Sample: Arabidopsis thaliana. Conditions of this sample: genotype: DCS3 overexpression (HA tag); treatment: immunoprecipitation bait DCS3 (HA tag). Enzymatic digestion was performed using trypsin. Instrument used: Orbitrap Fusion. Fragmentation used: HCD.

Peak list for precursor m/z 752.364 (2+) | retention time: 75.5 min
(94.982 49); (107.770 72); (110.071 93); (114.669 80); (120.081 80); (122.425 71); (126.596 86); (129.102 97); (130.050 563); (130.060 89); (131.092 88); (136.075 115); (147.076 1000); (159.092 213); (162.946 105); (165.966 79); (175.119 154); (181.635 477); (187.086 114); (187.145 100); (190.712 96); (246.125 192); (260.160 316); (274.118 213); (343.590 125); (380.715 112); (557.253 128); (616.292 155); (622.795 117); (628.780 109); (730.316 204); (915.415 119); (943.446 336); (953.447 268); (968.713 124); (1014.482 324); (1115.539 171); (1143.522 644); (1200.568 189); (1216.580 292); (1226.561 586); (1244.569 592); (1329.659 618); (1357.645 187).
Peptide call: SWWRPTEAETIQ
P(correct): 0.99
PTMs: none
Formula: C68H98N18O21
Calculated mass: 1502.7154 Da
Share of listed intensity explained: 64%
Bonds covered: 7 of 11
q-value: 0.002
Measured neutral mass: 1502.713 Da
Peptide ends: one end was not made by the enzyme
Marked peaks: 147.076: y1; 260.160: y2; 274.118: b2; 616.292: b4; 943.446: b7; 1014.482: b8; 1143.522: b9; 1244.569: b10; 622.795: b10++; 1357.645: b11; 130.050: y1-NH3; 1226.561: b10-H2O; 246.125: a2; 1216.580: a10; 1329.659: a11; 159.092: imm. W